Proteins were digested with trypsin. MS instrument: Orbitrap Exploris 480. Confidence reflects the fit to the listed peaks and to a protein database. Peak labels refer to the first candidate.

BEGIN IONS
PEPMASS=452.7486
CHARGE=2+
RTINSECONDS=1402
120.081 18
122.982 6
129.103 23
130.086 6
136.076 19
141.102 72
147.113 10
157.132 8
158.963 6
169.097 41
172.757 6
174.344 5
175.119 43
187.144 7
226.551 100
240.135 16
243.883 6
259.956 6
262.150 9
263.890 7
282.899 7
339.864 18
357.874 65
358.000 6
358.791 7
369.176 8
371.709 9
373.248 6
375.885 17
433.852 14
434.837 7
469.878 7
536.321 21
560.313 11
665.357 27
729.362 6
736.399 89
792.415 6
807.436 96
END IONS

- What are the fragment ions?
  175.119: y1+; 536.321: y4+; 665.357: y5+; 736.399: y6+; 807.436: y7+; 169.097: b2+; 240.135: b3+; 369.176: b4+; 141.102: a2+; 136.076: immonium Y

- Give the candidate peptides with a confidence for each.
  1) PAAEYVVR [0.99]